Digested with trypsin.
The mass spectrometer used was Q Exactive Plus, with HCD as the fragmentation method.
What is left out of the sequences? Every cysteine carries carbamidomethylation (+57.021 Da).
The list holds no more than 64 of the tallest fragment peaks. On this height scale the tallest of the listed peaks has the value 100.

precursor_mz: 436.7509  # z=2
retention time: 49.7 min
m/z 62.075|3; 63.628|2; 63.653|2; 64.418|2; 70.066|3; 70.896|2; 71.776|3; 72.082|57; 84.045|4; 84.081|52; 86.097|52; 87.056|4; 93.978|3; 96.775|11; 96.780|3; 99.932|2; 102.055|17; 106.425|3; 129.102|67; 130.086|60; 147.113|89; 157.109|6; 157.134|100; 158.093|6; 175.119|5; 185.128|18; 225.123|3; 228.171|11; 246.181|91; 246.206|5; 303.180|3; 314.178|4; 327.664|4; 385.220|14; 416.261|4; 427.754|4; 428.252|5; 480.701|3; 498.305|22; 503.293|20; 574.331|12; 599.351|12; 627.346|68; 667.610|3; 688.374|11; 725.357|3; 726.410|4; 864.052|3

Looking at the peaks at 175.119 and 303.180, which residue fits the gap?
Observed 128.061, residue mass 128.059, matched to glutamine (Q).

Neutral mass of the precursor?
Using (m/z − 1.00728) × 2, the mass is 871.487 Da.

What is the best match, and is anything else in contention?
1) AINASLQR 0.99

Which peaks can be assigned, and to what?
imm Q-NH3 84.045
imm L/I 86.097
imm N 87.056
y1-H2O 157.109
a2 157.134
y1-NH3 158.093
y1 175.119
b2 185.128
y2 303.180
y3 416.261
y4 503.293
y5 574.331
y6 688.374